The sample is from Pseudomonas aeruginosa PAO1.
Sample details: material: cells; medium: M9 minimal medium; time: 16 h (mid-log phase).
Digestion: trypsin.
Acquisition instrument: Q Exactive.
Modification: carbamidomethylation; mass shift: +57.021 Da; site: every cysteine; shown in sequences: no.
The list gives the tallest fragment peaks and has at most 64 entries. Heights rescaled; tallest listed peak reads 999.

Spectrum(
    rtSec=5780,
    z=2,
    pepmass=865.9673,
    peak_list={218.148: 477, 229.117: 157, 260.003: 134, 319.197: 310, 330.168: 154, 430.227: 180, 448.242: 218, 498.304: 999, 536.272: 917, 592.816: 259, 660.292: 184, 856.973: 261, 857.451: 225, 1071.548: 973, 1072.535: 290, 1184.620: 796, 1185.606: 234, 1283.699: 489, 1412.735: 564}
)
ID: RLIDQSTQEIVETAK
Reliability: 0.90
Matched intensity: 89% | From protein: Small ribosomal subunit protein uS10 (rpsJ, Q9HWD4) | Residues: 16-30 | Species: Pseudomonas aeruginosa | Cleavage: one end was not made by the enzyme | Residues the ladder does not order: R1-D4, Q5-E9, A14-K15
Annotated peaks: 218.148 [y2] | 319.197 [y3] | 448.242 [y4] | 498.304 [b4] | 1071.548 [b9] | 536.272 [b9 2+] | 1184.620 [b10] | 592.816 [b10 2+] | 1283.699 [b11] | 1412.735 [b12] | 430.227 [y4-H2O] | 856.973 [precursor-H2O 2+] | 857.451 [precursor-NH3 2+] | 229.117 [int. ID] | 330.168 [int. VET]